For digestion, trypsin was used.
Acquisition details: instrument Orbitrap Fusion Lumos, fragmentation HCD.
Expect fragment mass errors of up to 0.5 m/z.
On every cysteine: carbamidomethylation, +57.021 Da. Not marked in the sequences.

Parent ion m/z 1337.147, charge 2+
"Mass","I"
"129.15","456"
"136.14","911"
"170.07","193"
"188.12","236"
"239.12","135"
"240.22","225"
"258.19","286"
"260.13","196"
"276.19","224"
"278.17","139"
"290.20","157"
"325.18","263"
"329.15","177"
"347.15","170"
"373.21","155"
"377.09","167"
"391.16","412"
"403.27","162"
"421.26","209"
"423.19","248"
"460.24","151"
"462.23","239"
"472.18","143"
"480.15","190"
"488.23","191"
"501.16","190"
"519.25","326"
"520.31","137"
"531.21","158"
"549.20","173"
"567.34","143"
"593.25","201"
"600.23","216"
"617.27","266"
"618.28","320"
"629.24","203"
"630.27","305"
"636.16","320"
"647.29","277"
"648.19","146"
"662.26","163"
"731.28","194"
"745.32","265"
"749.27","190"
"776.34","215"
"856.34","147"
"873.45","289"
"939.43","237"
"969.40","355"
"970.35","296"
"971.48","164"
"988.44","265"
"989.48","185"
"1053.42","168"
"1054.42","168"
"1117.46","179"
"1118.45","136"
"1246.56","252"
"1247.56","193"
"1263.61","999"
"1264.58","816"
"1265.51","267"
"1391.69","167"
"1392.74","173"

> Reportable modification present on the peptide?
No, there is none to report.

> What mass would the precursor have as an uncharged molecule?
Result 2672.279 Da; calc: (m/z − 1.00728) × 2.

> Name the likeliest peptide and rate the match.
IGYSGDSSSDISLKPLNYEQKDEK
Confidence: secure

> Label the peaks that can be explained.
1263.61: y10, 136.14: Y immonium, 1264.58: y10 isotope, 129.15: y1-18, 391.16: y3, 969.40: b10, 519.25: y4, 630.27: y5-17, 647.29: y5, 1246.56: y10-17, 939.43: y7, 276.19: y2, 776.34: y6, 421.26: b4, 593.25: b6, 1247.56: y10-17 isotope, 749.27: b8-18, 1392.74: b14-18, 1054.42: a11, 1053.42: y8, 1391.69: y11, 662.26: b7-18, 403.27: b4-18, 460.24: b5-18, 648.19: y5 isotope, 520.31: y4 isotope

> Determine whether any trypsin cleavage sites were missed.
Yes, 1; the enzyme did not cut after K21.

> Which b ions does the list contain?
b4, b6 and b10.

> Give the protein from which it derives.
Protein YdgA (ydgA, P77804), residues 147 to 170.